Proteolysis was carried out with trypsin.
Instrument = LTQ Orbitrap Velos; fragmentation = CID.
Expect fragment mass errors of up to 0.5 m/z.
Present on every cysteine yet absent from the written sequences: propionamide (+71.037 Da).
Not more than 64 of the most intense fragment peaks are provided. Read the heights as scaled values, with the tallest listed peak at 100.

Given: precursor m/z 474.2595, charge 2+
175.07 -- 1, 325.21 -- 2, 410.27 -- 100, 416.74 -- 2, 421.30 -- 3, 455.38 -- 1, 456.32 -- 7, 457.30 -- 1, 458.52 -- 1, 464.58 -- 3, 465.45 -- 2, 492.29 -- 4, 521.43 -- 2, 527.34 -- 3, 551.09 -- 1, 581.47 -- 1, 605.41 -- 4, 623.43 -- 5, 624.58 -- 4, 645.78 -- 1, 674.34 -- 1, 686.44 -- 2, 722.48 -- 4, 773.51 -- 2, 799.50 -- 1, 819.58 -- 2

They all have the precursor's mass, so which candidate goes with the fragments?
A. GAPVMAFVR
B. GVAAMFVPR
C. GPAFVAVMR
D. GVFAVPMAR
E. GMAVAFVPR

Candidate A: GAPVMAFVR.

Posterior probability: 0.99
Fragment matches:
325.21	b4
410.27	y7++
421.30	y3
456.32	b5
457.30	b5 isotope
492.29	y4
527.34	b6
605.41	y5-H2O
623.43	y5
722.48	y6
773.51	b8
819.58	y7